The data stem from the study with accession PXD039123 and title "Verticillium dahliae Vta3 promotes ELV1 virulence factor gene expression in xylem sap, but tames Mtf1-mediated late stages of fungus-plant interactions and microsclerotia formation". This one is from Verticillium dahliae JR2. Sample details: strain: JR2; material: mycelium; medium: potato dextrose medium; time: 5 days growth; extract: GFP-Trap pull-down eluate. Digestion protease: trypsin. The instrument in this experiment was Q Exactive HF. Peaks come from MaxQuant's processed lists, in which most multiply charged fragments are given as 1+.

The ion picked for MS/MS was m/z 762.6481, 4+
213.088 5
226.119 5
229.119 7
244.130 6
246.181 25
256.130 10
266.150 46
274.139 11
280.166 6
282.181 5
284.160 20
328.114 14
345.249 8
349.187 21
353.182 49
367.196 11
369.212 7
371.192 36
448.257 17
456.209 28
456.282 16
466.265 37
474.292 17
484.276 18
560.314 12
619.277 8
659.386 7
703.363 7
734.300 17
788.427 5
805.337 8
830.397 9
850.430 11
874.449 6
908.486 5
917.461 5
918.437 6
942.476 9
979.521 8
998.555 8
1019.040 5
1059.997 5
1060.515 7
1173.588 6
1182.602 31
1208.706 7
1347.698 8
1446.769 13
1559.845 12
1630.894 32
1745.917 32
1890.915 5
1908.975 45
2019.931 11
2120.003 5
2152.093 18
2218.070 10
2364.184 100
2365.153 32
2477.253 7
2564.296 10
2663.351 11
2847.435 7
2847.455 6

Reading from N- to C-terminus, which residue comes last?
Lysine, K.

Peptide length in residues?
The peptide is 28 residues long.

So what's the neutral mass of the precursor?
3046.563 Da, from (m/z − 1.00728) × 4.

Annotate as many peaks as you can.
y(2)+ +VK = 246.181, y(3)+ +V = 345.249, y(4)+ +E = 474.292, y(7)+ +GGD = 703.363, y(8)+ +F = 850.430, y(12)+ = 1347.698, y(13)+ +V = 1446.769, y(14)+ +L = 1559.845, y(15)+ +A = 1630.894, y(16)+ +D = 1745.917, y(17)+ +Y = 1908.975, y(18)++ +K = 1019.040, y(19)+ +D = 2152.093, y(21)+ +PD = 2364.184, y(21)++ = 1182.602, y(22)+ +I = 2477.253, y(23)+ +S = 2564.296, y(24)+ +V = 2663.351, y(26)+ +PS = 2847.455, b(5)+ = 484.276, y(4)-H2O+ = 456.282, y(21)-H2O++ = 1173.588, b(3)-H2O+ = 280.166, b(4)-H2O+ = 367.196, b(5)-H2O+ = 466.265, int PD = 213.088, int EV = 229.119, int DK = 244.130, int SVS-H2O = 256.130, int PSV-H2O = 266.150, int SVS = 274.139, int PSV = 284.160, int PDD = 328.114, int PSVS = 371.192, int PDDK = 456.209, int PDDKYD = 734.300

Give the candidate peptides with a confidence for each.
VTPSVSIPDDKYDALVNRVQFGGDEVVK
Confidence in the match: firm, 99%
Competing matches: none

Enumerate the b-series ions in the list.
b5.